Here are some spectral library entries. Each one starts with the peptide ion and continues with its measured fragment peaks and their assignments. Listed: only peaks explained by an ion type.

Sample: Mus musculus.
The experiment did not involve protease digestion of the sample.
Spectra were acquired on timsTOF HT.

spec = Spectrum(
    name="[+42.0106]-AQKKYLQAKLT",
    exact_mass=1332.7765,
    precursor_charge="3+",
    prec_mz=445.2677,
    mz_values=[387.727, 405.212, 432.280, 439.592, 441.284, 473.782, 478.765, 480.297, 487.277, 542.333, 543.311, 546.843, 551.315, 560.342, 602.367, 607.856, 643.358, 661.371, 673.425, 774.458, 836.491, 902.516],
    intensity_values=[0.32, 0.28, 0.74, 0.22, 1.00, 0.23, 0.23, 0.42, 0.65, 0.44, 0.35, 0.37, 0.43, 0.78, 0.30, 0.60, 0.25, 0.86, 0.24, 0.32, 0.30, 0.34],
    annotation=["b6^2", "YLQ internal", "y4", "precursor-NH3^3", "LQAK internal", "y8-H2O^2", "b8-NH3^2", "b4-H2O", "b8^2", "y5-H2O", "y5-NH3", "y9^2", "b9^2", "y5", "y10-NH3^2", "b10^2", "b5-H2O", "b5", "y6", "b6", "y7", "b7"]
)
Est. probability: 0.99

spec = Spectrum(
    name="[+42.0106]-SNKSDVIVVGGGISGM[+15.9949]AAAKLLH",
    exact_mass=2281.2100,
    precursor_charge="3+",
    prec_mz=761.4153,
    mz_values=[372.187, 382.246, 415.218, 443.239, 459.221, 492.773, 498.774, 507.768, 521.283, 574.242, 581.370, 621.340, 649.850, 652.419, 655.304, 667.382, 673.317, 678.362, 699.381, 723.450, 740.081, 755.406, 768.394, 769.387, 786.398, 867.453, 870.492, 885.470, 927.506, 950.545, 956.028, 984.538, 1014.538, 1098.573, 1155.592, 1184.635, 1298.697],
    intensity_values=[0.08, 0.11, 0.11, 0.17, 0.13, 0.29, 0.08, 0.13, 0.13, 0.25, 0.08, 0.17, 0.27, 0.22, 0.14, 0.09, 0.71, 0.10, 0.34, 0.24, 0.29, 0.07, 0.12, 0.09, 1.00, 0.09, 0.15, 0.31, 0.24, 0.08, 0.19, 0.25, 0.51, 0.08, 0.13, 0.07, 0.10],
    annotation=["b3", "y3", "SDVI internal", "b8^2", "b4", "b9^2", "y10-H2O^2", "y10^2", "b10^2", "b5", "y5", "y13^2", "y14^2", "y6", "b6-H2O", "y15-CH4SO^2", "b6", "b14^2", "y15^2", "y7", "precursor-CH4SO^3", "precursor-H2O^3", "b7-H2O", "b7-NH3", "b7", "b8-H2O", "y8", "b8", "y9", "y10-CH4SO", "y20^2", "b9", "y10", "b11", "b12", "y12", "y14"]
)
Est. probability: 0.99